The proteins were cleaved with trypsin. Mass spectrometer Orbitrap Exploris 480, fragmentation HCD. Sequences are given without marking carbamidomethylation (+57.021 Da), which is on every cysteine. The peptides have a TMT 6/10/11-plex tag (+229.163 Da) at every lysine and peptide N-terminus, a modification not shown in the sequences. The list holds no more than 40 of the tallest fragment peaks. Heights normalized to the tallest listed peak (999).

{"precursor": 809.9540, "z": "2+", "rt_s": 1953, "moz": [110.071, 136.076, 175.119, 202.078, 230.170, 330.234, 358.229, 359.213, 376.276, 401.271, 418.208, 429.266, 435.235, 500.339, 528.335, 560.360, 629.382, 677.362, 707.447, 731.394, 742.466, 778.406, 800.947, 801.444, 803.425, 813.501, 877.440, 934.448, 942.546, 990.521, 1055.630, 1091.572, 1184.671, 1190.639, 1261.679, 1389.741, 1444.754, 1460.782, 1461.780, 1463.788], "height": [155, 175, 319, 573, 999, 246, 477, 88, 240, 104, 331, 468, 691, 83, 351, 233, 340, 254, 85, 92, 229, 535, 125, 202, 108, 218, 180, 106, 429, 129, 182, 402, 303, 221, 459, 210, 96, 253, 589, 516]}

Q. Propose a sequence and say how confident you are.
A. QAVTIAEIEPYR - very strong

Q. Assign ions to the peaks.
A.
  230.170 cleaved tag
  435.235 y3
  358.229 b1
  429.266 b2
  1261.679 y11
  942.546 b7
  1091.572 y9
  528.335 b3
  629.382 b4
  418.208 y3-NH3
  175.119 y1
  1184.671 b9
  677.362 y5
  330.234 a1
  742.466 b5
  1190.639 y10
  813.501 b6
  801.444 precursor-NH3 2+
  1055.630 b8
  877.440 y7
  136.076 immonium Y
  990.521 y8
  800.947 precursor-H2O 2+
  401.271 a2
  500.339 a3

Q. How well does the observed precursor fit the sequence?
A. Calculated m/z 809.9537 implies an error of +0.3 ppm.